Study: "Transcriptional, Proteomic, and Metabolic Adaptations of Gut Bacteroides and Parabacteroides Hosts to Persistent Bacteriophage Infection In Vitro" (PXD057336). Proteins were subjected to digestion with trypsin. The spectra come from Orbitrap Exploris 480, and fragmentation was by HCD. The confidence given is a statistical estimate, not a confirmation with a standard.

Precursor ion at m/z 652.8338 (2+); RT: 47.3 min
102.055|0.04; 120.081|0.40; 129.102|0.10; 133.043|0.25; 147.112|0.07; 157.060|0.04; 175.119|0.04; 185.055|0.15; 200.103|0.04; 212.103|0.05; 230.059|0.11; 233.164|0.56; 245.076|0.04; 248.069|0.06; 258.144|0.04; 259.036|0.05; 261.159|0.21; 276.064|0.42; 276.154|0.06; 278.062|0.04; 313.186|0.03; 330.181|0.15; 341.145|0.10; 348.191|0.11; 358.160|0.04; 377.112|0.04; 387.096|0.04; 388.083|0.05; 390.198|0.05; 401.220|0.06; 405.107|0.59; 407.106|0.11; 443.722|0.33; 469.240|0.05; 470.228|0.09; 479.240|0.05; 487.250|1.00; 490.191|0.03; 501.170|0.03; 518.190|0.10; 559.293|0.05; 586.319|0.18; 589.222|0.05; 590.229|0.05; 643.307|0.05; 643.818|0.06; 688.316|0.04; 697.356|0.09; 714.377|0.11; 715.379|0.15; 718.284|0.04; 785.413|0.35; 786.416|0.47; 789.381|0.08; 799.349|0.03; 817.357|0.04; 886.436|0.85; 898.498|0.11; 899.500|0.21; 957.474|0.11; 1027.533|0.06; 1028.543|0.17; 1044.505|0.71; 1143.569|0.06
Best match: FISAPTENAQAR
Confidence in the match: confident
PTMs: none | Theoretical neutral mass: 1303.6521 Da | Intensity explained: 38% | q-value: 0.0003 | Precursor neutral mass: 1303.653 Da | Order not shown by the fragments: F1-I2, T6-E7, N8-A11
Interpreted peaks:
- imm. E, 102.055
- imm. F, 120.081
- y1, 175.119
- a2, 233.164
- b2, 261.159
- b3-H2O, 330.181
- b3, 348.191
- b4-H2O, 401.220
- y8++, 443.722
- y9++, 479.240
- y5, 559.293
- y7, 789.381
- y8, 886.436
- y9, 957.474
- y10, 1044.505
Probably co-isolated: C[+57.0215]DELAQVPNEK, 2+, precursor 651.80. Ions: y1 147.112, b2 276.064, y2 276.154, y3 390.198, b3 405.107, y4 487.250, b4 518.190, y5 586.319, y6 714.377, y7 785.413, y8 898.498, y9 1027.533